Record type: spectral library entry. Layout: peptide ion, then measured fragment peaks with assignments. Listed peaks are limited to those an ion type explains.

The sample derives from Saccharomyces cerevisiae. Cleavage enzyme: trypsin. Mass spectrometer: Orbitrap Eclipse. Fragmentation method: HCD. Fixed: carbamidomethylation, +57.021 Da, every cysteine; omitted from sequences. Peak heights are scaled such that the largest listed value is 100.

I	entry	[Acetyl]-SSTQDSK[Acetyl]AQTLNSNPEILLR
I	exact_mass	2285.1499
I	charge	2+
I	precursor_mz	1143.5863
mass/charge;Relative intensity (%);annotation
175.12;31;y1
230.11;9;int. TQ
242.15;9;int. K[Acetyl]A
244.09;7;int. QD
258.14;6;int. SK[Acetyl]
288.20;16;y2
300.12;28;b3-18
317.15;7;int. STQ
318.13;8;b3
329.18;9;int. SK[Acetyl]A
345.14;10;int. TQD
355.16;9;int. DSK[Acetyl]-18
373.17;8;int. DSK[Acetyl]
401.29;38;y3
428.18;15;b4-18
432.17;15;int. STQD
446.19;10;b4
514.37;24;y4
543.21;15;b5-18
561.22;19;b5
630.24;8;b6-18
648.25;7;b6
740.47;100;y6
800.34;25;b7-18
837.49;8;y7-17
854.51;24;y7
871.38;9;b8-18
889.39;10;b8
941.54;31;y8
1038.55;8;y9-17
1055.58;69;y9
1100.49;9;b10-18
1168.67;39;y10
1269.72;63;y11
1379.77;8;y12-18
1380.76;21;y12-17
1397.78;61;y12
1451.80;18;y13-17
1468.81;73;y13
1725.96;12;y15
Est. probability: 99%